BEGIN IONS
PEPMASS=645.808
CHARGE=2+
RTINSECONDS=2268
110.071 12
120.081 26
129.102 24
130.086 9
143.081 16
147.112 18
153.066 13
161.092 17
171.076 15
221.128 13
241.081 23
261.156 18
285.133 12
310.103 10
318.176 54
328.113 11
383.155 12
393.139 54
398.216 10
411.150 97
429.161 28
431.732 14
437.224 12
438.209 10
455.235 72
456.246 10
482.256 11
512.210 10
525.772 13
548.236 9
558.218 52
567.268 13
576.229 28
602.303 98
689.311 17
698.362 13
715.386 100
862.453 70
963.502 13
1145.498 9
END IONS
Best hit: (pyro)-QESTFLFHGNK - very strong, 99%
Molecular formula: C59H83N15O18
Share of listed intensity explained: 83%
Backbone bonds with an ion: 9 of 10
From protein: Nuclear pore complex protein Nup50 (NUP50, Q9UKX7)
Location: 232-242
Precursor neutral mass: 1289.601 Da
Residues whose order the peaks leave open: Q1-E2
Identified fragments: H immonium at 110.071; F immonium at 120.081; y1-H2O at 129.102; y1-NH3 at 130.086; y1 at 147.112; b2 at 241.081; y2 at 261.156; int(FH) at 285.133; b3-H2O at 310.103; y3 at 318.176; b3 at 328.113; int(LFH) at 398.216; b4-H2O at 411.150; b4 at 429.161; y7(2+) at 431.732; y4-H2O at 437.224; y4-NH3 at 438.209; y4 at 455.235; y8(2+) at 482.256; y9(2+) at 525.772; a5 at 548.236; b5-H2O at 558.218; b5 at 576.229; y5 at 602.303; b6 at 689.311; y6-NH3 at 698.362; y6 at 715.386; y7 at 862.453; y8 at 963.502

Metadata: The analysed material came from Homo sapiens. How were the ions fragmented? By HCD.